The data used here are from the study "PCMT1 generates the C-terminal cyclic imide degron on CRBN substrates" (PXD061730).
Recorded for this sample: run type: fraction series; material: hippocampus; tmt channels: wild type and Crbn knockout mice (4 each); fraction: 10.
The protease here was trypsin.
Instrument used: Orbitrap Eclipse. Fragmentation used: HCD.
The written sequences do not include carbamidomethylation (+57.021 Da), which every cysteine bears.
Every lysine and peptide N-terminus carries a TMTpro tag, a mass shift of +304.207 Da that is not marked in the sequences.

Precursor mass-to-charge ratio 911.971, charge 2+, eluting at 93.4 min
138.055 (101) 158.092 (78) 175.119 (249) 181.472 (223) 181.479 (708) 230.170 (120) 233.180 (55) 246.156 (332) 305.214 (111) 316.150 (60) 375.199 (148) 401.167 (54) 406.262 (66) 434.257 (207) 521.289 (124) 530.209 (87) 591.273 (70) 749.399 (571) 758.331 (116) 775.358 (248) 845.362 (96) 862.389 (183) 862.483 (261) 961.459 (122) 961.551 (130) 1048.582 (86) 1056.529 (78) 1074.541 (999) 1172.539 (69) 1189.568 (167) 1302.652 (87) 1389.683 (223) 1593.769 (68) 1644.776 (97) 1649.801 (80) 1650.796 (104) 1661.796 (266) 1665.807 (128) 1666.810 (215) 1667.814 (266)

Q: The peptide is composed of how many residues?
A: Its length is 14 residues.

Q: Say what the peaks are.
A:
ion	m/z
y1 +R	175.119
y2 +A	246.156
y3 +E	375.199
y5 +SE	591.273
y7 +PS	775.358
y8 +S	862.389
y9 +V	961.459
y10 +L	1074.541
y11 +D	1189.568
y12 +L	1302.652
y13 +S	1389.683
b1 +E	434.257
b2 +S	521.289
b4 +LD	749.399
b5 +L	862.483
b6 +V	961.551
b7 +S	1048.582
y1-NH3	158.092
y7-NH3	758.331
y8-NH3	845.362
y10-H2O	1056.529
y11-NH3	1172.539
a1	406.262
internal SLD	316.150
internal PSSE	401.167
internal PSSEE	530.209
tag ion	305.214

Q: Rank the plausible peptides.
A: ESLDLVSPSSEEAR
Est. probability: 0.99

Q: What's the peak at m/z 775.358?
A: For m/z 775.358, the assignment is y7: the last 7 residues (PSSEEAR), charge 1+.